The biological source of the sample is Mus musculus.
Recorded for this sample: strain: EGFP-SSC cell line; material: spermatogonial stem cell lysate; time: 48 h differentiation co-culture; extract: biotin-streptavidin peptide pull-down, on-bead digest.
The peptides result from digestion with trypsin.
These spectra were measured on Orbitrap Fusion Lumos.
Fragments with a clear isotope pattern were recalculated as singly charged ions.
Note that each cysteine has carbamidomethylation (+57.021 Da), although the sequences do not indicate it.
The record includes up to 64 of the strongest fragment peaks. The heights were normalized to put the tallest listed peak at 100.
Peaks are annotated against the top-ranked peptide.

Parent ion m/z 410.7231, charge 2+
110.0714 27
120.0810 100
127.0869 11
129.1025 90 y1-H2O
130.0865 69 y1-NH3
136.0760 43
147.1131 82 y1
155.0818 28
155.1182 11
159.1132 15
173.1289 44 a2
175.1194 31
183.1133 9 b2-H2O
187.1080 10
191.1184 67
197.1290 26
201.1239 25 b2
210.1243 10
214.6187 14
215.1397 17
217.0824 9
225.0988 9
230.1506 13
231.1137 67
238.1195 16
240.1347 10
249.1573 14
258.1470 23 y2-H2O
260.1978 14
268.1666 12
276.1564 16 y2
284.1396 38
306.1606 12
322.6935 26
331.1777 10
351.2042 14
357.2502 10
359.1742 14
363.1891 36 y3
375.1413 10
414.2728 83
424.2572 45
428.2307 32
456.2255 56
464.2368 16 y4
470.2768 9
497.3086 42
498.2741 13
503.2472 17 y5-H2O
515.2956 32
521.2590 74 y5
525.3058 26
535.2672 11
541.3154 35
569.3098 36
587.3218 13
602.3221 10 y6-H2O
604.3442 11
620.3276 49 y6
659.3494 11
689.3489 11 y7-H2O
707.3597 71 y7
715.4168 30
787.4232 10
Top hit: LSVGTSEK
Assignment confidence: 99%
Alternatives: none in contention
Molecular formula: C34H61N9O14; Mass error: -2.6 ppm; Cleavages seen: 7 of 7; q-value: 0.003; Measured neutral mass: 819.432 Da; Order not fixed by the main ion series: none